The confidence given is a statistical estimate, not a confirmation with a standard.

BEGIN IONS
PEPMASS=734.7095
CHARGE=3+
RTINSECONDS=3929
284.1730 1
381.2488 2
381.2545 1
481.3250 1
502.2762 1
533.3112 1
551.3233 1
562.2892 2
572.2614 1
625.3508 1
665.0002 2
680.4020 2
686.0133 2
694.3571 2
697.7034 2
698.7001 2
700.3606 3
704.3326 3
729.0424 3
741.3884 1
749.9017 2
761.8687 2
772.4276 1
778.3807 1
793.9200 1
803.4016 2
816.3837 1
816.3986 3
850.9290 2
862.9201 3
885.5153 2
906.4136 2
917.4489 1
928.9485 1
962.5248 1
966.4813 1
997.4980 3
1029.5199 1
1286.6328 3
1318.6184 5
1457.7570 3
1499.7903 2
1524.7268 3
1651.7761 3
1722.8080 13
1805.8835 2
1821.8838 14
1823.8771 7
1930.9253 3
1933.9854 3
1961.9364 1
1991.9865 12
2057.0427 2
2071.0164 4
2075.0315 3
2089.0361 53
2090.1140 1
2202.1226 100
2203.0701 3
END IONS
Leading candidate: LPGIVAEGRS[+27.9949]DLYVSDAFHK
Confidence: 0.85
Next best: n/a
Modifications: formylation on S10 | Intensity explained: 74% | Bonds covered: 12 of 19 | Source protein: Antithrombin-III (SERPINC1, P41361) | Species: Bos taurus | Measured neutral mass: 2201.107 Da | Order taken from the database: G3-I4, G8-D11, S15-D16, A17-F18, H19-K20
Identified fragments:
y2 284.17
y4 502.28
y6 704.33
y7 803.40
y8 966.48
y13^2 761.87
y14 1651.78
y15 1722.81
y16 1821.88
y18 1991.99
y19 2089.04
b4 381.25
b7 680.40
b11^2 562.29
b13^2 700.36
b14^2 749.90
b16^2 850.93
y19-18 2071.02
b14-17^2 741.39
precursor-17^3 729.04
precursor 2202.12

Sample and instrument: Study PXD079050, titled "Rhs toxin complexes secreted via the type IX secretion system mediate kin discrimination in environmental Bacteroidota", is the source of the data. The analysed material came from Chryseobacterium nematophagum. Recorded for this sample: material: culture supernatant (secreted proteins); time: overnight culture; extract: TCA precipitation. The peptides come from proteins digested with trypsin. The instrument in this experiment was timsTOF HT.